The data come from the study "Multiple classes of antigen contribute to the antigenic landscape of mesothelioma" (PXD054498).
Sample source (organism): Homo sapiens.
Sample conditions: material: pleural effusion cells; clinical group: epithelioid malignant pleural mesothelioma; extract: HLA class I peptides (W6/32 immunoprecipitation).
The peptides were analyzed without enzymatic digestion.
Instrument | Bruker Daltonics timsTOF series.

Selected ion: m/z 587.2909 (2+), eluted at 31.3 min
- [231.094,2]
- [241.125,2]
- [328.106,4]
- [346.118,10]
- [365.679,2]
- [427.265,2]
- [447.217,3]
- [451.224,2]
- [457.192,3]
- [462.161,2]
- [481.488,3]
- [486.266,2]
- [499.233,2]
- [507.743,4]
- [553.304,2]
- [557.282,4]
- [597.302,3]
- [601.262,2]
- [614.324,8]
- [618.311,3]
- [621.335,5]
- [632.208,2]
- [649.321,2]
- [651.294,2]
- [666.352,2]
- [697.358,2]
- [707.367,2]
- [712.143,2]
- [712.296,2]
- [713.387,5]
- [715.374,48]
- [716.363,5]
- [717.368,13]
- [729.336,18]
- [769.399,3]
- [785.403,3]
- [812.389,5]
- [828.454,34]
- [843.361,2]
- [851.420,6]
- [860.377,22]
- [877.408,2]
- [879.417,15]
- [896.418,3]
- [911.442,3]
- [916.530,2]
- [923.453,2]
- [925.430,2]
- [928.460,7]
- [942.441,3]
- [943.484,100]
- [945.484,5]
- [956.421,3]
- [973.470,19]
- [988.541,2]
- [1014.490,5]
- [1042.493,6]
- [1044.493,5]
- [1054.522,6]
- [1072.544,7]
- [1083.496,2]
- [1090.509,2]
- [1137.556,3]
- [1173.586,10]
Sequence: TEDITRYYL (confident, 99%)
PTMs: none
Molecular formula: C53H80N12O18
Mass error: -3.5 ppm
Bonds covered: 8 of 8
Neutral mass: 1172.567 Da
Order not shown by the fragments: none
Ion assignments: [(614.32, "y4"), (715.37, "y5"), (828.45, "y6"), (943.48, "y7"), (1072.54, "y8"), (231.09, "b2"), (346.12, "b3"), (716.36, "b6"), (879.42, "b7"), (1042.49, "b8"), (597.30, "y4-NH3"), (697.36, "y5-H2O"), (1054.52, "y8-H2O"), (328.11, "b3-H2O"), (851.42, "a7"), (1014.49, "a8"), (1173.59, "p"), (486.27, "internal DITR")]